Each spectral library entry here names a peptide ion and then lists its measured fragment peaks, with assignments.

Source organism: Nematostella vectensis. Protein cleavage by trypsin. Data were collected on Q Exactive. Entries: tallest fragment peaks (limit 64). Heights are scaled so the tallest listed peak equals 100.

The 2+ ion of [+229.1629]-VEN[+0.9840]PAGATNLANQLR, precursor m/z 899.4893
110.0706 5 | 112.0861 2 = immonium R-NH3 | 115.0858 2 | 120.0807 3 | 133.0426 3 | 136.0745 3
138.0537 7 | 140.0520 3 | 150.0546 7 | 158.0920 3 = y1-NH3 | 164.0467 10 | 168.0651 17
175.1186 19 = y1 | 176.1592 8 | 182.0574 8 | 186.0753 3 | 188.1593 4 | 204.0866 4
230.1697 42 = cleaved tag | 243.1072 3 | 266.0773 3 | 271.1744 3 = y2-NH3 | 279.0863 55 | 289.0942 8
301.2427 20 = a1 | 307.1042 22 | 325.1151 18 | 329.2376 22 = b1 | 373.1154 2 | 376.2747 5
416.2598 2 = y3 | 430.2856 5 = a2 | 458.2802 18 = b2 | 487.1691 4 | 501.3217 7 | 510.2747 4
573.3066 81 = b3 | 601.3417 3 = y5 | 670.3583 2 = b4 | 741.3962 5 = b5 | 781.3810 6 | 798.4182 5 = b6
828.4664 2 = y7 | 869.4562 4 = b7 | 894.4645 4 | 904.4049 3 | 929.5148 2 = y8 | 952.4916 3 = b8-H2O
970.5024 2 = b8 | 1057.5710 3 = y10 | 1084.5463 3 = b9 | 1181.6381 2 | 1197.6324 4 = b10 | 1208.6464 4 = y12-NH3
1225.6615 47 = y12 | 1226.6639 100 | 1340.6854 2 = y13 | 1341.6906 9 | 1469.7296 2 = y14 | 1470.7318 12
1569.8073 4 | 1623.8059 6 | 1640.8402 19 | 1780.9542 6
Assignment confidence: near certain, 99%